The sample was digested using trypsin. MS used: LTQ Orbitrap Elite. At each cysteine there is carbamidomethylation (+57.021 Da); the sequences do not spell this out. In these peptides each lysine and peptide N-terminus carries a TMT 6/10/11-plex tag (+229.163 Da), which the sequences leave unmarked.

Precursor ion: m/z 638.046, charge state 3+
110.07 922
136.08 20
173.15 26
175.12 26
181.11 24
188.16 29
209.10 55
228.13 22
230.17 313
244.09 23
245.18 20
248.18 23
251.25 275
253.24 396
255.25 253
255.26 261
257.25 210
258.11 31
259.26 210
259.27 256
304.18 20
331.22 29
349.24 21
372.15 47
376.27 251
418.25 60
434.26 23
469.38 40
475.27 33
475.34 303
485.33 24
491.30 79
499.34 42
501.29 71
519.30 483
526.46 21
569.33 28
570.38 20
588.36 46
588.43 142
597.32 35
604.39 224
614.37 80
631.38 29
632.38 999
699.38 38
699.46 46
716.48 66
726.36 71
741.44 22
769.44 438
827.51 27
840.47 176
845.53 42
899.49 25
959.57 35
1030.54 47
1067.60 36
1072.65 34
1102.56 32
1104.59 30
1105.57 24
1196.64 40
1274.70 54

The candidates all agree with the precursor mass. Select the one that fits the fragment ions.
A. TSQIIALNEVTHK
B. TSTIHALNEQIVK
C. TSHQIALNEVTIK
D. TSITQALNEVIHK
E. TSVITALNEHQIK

TSTIHALNEQIVK, option B.

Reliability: 0.99
Matched peaks: imm. H 110.07, int(HA-CO) 181.11, int(HA) 209.10, int(LN) 228.13, cleaved tag 230.17, int(NE) 244.09, int(EQ) 258.11, b1 331.22, int(NEQ) 372.15, y1 376.27, b2 418.25, y2 475.34, a3 491.30, b3-H2O 501.29, b3 519.30, y3 588.43, a4 604.39, b4-H2O 614.37, b4 632.38, y4-NH3 699.46, y4 716.48, a5 741.44, b5 769.44, y5-H2O 827.51, b6 840.47, y5 845.53, y6 959.57, b8 1067.60, y7 1072.65, b9 1196.64